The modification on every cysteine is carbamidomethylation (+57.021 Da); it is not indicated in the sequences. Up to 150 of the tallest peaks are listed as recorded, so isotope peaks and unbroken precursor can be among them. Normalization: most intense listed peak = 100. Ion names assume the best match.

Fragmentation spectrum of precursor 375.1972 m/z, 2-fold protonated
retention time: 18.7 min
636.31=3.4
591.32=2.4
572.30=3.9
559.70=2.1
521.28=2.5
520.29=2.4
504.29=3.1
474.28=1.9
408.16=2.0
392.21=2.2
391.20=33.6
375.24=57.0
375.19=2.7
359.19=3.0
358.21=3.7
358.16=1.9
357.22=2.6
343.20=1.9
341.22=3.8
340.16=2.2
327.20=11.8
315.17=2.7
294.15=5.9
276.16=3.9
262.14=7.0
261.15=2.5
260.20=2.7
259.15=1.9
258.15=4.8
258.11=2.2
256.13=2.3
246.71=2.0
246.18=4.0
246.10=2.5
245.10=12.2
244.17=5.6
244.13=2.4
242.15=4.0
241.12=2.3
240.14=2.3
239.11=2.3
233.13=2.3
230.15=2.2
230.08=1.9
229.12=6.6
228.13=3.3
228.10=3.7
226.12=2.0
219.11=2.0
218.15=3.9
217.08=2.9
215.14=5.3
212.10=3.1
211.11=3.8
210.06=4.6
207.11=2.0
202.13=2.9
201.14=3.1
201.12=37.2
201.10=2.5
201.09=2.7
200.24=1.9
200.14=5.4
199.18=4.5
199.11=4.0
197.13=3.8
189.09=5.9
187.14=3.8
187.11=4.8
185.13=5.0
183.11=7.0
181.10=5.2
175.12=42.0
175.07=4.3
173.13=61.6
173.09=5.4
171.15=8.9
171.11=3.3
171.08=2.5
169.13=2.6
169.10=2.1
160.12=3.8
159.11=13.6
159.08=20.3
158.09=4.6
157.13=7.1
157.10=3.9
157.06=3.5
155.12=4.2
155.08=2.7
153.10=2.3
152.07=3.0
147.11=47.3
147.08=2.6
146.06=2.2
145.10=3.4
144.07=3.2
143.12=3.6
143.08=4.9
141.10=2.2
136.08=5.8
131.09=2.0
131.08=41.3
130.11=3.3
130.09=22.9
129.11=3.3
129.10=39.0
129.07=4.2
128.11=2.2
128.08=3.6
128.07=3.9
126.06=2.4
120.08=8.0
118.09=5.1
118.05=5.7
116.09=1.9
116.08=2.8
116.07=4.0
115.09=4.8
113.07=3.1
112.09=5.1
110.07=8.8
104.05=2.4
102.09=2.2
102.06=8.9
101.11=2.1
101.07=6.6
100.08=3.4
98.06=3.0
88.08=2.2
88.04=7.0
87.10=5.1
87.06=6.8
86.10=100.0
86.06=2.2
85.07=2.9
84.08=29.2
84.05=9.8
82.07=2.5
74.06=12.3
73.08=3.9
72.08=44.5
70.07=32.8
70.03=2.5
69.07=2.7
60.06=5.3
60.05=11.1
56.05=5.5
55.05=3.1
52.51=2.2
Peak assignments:
  147.11 y1
  294.15 y2
  391.20 y3
  504.29 y4
  591.32 y5
  159.08 b2
  246.10 b3
  359.19 b4
  129.10 y1-H2O
  130.09 y1-NH3
  230.15 y2-CH4SO
  327.20 y3-CH4SO
  244.13 y4-NH3++
  228.10 b3-H2O
  60.05 a1
  131.08 a2
  343.20 p-CH4SO++
  70.07 immonium P
  84.08 immonium K-NH3
  86.10 immonium L/I
  101.11 immonium K
  104.05 immonium M
  87.10 immonium L/I isotope
  130.11 y1-H2O isotope
  392.21 y3 isotope
Ranked matches:
1. SASIPM(+15.99)K 98%
Molecular formula: C31H56N8O11S
Calculated monoisotopic mass: 748.3789 Da
Bond coverage: 5 of 6
Organism: Caenorhabditis elegans
Stretches of unproven order: S1-A2

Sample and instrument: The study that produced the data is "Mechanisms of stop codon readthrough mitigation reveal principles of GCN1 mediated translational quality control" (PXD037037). The study's record names Caenorhabditis elegans and Homo sapiens. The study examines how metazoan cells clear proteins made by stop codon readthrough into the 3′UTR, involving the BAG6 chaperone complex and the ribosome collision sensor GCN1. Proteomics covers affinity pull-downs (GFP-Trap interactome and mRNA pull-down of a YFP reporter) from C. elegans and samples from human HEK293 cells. Proteins were cut into peptides with trypsin. The instrument was Q Exactive HF, and the fragmentation method was HCD.